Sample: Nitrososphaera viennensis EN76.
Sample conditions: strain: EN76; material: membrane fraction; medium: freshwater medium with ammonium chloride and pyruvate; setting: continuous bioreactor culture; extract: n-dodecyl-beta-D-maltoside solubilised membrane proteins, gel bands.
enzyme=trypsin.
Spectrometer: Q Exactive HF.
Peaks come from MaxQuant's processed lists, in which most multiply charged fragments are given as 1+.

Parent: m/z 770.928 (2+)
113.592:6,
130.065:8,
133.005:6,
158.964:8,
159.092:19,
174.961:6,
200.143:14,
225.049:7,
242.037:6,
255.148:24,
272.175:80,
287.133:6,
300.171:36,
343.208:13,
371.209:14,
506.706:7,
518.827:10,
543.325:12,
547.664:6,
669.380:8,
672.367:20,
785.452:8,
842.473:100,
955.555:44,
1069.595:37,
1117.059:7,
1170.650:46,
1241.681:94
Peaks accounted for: 159.09 -> Imm-W, 255.15 -> y2-17, 272.18 -> y2, 287.13 -> int(ATN), 300.17 -> b2, 343.21 -> y3, 371.21 -> b3, 543.33 -> y5, 669.38 -> y13-17(2+), 672.37 -> y6, 785.45 -> y7, 842.47 -> y8, 955.56 -> y9, 1069.60 -> y10, 1170.65 -> y11, 1241.68 -> y12
Best hit: WLATNLGIETVAPR
Confidence in the match: 0.99
PTMs: none
Molecular formula: C70H113N19O20
Intensity explained: 86%
Bonds covered: 10 of 13
From protein: Putative radical SAM domain protein (NVIE_007950, A0A060HI89)
Protein positions: 335-348
Taxon: Nitrososphaera viennensis
Measured neutral mass: 1539.841 Da
Residues whose order the peaks leave open: W1-L2, T10-V11, P13-R14